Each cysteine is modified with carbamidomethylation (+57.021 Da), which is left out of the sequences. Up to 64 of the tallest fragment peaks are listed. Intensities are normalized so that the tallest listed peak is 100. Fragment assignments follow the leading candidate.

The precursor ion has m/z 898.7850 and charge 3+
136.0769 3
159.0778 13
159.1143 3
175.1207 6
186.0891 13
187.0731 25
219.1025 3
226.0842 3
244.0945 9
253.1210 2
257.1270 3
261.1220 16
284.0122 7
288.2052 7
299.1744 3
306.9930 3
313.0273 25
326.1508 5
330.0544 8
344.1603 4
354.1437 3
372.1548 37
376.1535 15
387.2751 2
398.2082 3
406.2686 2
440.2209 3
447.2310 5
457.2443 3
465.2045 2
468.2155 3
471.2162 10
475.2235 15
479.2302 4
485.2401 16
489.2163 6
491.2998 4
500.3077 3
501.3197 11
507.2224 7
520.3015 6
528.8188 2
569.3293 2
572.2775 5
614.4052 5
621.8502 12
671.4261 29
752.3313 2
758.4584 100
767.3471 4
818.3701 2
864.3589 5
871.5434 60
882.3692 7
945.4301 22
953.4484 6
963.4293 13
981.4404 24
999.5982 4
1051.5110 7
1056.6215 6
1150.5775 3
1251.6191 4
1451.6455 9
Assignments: 136.0769 imm(Y); 159.0778 int(DA-CO); 175.1207 y1; 186.0891 int(GQ); 187.0731 int(DA); 244.0945 int(DAG); 257.1270 int(AGQ); 288.2052 y2; 299.1744 int(GQI); 372.1548 int(DAGQ); 387.2751 y3; 491.2998 y9-H2O^2+; 500.3077 y9^2+; 501.3197 y4; 520.3015 y10-NH3^2+; 528.8188 y10^2+; 614.4052 y5; 621.8502 y12^2+; 671.4261 y6; 758.4584 y7; 871.5434 y8; 999.5982 y9; 1056.6215 y10
Rank 1: (+42.01)-AYFNDSQRQATKDAGQISGLNVLR [high]
PTMs: acetylation on the N-terminus
Elemental formula: C115H184N36O39
Calculated monoisotopic mass: 2693.3521 Da
Error: -7.0 ppm
Cleavages seen: 11 of 23
Protein match: Stress-70 protein, mitochondrial (HSPA9, P38646)
Position in protein: 195-218
Species: Homo sapiens
Observed mass: 2693.333 Da
Order not shown by the fragments: A1-K12, D13-A14

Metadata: The sample comes from Homo sapiens. Fragmentation type: HCD.